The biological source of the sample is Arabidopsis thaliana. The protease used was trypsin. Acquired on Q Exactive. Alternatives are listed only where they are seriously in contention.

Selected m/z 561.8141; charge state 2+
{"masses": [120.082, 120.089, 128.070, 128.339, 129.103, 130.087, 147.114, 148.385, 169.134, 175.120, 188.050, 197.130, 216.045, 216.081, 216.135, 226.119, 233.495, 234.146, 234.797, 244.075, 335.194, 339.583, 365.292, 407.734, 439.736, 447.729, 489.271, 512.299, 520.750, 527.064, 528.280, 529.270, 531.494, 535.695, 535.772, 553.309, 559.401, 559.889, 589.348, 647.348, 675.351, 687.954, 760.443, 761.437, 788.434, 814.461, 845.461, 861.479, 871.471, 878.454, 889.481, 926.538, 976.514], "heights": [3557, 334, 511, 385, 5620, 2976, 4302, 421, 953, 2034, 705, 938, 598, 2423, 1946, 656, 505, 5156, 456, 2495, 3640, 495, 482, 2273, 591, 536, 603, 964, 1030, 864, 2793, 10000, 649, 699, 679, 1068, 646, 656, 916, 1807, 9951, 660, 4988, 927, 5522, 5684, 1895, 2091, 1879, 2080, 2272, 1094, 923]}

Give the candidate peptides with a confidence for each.
REELFITSK
Probability correct: 99%

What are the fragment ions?
147.114 = y1, 234.146 = y2, 335.194 = y3, 528.280 = b4, 675.351 = b5, 788.434 = b6, 889.481 = b7, 976.514 = b8, 129.103 = y1-H2O, 130.087 = y1-NH3, 216.135 = y2-H2O, 871.471 = b7-H2O, 760.443 = a6, 120.082 = F immonium

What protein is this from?
Aldo-keto reductase family 4 member C8 (AKR4C8, O80944), residues 69 to 77; number of other genes with the same peptide: 1.